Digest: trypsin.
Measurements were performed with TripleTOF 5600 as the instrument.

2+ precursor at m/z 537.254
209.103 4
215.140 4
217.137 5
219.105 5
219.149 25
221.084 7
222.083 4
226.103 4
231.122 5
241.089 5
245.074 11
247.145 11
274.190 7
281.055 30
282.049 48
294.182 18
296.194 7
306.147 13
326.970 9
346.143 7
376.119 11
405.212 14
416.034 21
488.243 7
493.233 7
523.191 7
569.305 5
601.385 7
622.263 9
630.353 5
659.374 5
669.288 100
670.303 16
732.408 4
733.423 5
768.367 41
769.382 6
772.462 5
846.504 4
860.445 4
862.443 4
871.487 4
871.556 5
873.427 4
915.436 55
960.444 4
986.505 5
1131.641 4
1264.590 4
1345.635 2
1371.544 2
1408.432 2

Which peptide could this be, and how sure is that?
SAFVMDEFK
Confidence in the match: 98%

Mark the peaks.
294.182 y2, 669.288 y5, 768.367 y6, 915.436 y7, 306.147 b3, 405.212 b4, 219.149 int(FV-CO), 247.145 int(FV), 346.143 int(VMD), 376.119 int(MDE), 523.191 int(MDEF)

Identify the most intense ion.
mz=669.288; ion=y5; description=the last 5 residues (MDEFK), charge 1+

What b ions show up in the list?
b3 and b4.